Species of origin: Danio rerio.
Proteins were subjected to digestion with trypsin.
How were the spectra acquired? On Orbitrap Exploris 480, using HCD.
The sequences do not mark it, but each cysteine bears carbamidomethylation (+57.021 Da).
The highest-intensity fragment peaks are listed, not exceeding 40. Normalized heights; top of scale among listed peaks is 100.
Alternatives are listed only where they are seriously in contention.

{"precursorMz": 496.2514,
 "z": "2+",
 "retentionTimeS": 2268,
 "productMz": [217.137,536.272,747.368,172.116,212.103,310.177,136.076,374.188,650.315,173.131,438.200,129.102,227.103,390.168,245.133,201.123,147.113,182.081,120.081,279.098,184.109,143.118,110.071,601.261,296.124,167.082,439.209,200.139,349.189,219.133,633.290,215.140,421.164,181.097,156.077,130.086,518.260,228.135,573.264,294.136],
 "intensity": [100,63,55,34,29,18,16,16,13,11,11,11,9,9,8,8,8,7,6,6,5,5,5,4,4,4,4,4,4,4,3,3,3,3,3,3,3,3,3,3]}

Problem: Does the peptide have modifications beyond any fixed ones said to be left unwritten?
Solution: No modification to report.

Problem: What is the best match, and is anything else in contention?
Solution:
  MIPNPEYK (0.99)

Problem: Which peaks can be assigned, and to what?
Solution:
129.102 → y1-H2O
130.086 → y1-NH3
136.076 → Imm-Y
147.113 → y1
184.109 → int. PN-CO
212.103 → int. PN
217.137 → a2
227.103 → int. PE
245.133 → b2
310.177 → y2
374.188 → y6++
390.168 → int. PEY
438.200 → int. PNPE
518.260 → y4-H2O
536.272 → y4
601.261 → int. PNPEY
633.290 → y5-NH3
650.315 → y5
747.368 → y6